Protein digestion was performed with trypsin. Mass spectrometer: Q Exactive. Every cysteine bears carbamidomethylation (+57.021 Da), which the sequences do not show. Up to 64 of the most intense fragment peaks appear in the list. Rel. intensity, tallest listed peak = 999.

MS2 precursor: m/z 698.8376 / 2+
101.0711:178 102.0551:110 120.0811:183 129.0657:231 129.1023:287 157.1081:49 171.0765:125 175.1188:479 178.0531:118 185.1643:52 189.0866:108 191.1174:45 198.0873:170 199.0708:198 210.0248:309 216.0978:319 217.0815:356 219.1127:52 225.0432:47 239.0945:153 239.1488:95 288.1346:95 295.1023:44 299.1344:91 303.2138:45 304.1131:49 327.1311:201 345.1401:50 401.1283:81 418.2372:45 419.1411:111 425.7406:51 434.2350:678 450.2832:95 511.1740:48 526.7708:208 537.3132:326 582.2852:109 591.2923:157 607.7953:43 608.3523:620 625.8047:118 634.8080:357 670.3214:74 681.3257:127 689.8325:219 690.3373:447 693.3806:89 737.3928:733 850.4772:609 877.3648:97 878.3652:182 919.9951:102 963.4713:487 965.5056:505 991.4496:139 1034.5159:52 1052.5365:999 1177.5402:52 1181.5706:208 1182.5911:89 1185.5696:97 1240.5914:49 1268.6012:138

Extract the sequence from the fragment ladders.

The precursor sits at m/z 698.8376 with charge 2+, so the neutral mass is 1395.661 Da.

Starting from water plus a proton (19.018), the y series reads from the C-terminus:
y1 175.1188: +156.1010 = R
y2 303.2138: +128.0950 = K
y3 450.2832: +147.0694 = F
y4 537.3132: +87.0300 = S
y5 608.3523: +71.0391 = A
y6 737.3928: +129.0405 = E
y7 850.4772: +113.0844 = L/I
y8 965.5056: +115.0284 = D
y9 1052.5365: +87.0309 = S
y10 1181.5706: +129.0341 = E
y11 1268.6012: +87.0306 = S
From the last y ion up to MH+: 128.07 = a gap, perhaps Q, or A + G

b ions: N-terminus first, starting mass one proton (1.007):
b? 129.0657: +128.0584 = a gap, perhaps Q, or A + G
b? 216.0978: +87.0321 = S
b? 345.1401: +129.0423 = E

Sequence with mass gaps: [128.0584 Da]SESDLEASFKR. I and L are not distinguished.

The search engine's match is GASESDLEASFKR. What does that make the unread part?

GA accounts for the 128.0584 gap (calc. 128.059).
Its calculated mass is 1395.663 Da, and the precursor gives 1395.661.

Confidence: secure, 99%
Fragment assignments: a2 = 101.0711, imm(E) = 102.0551, imm(F) = 120.0811, b2 = 129.0657, y1-H2O = 157.1081, y1 = 175.1188, int. SE-CO = 189.0866, b3-H2O = 198.0873, int. SE-H2O = 199.0708, b3 = 216.0978, int. SE = 217.0815, y2 = 303.2138, int. SES = 304.1131, b4-H2O = 327.1311, b4 = 345.1401, int. SESD = 419.1411, y7++ = 425.7406, y3 = 450.2832, y9++ = 526.7708, y4 = 537.3132, y10-H2O++ = 582.2852, y10++ = 591.2923, y5 = 608.3523, y11-H2O++ = 625.8047, y11++ = 634.8080, y12++ = 670.3214, parent-H2O++ = 689.8325, y6 = 737.3928, y7 = 850.4772, y8 = 965.5056, y9-H2O = 1034.5159, y9 = 1052.5365, y10 = 1181.5706, y11 = 1268.6012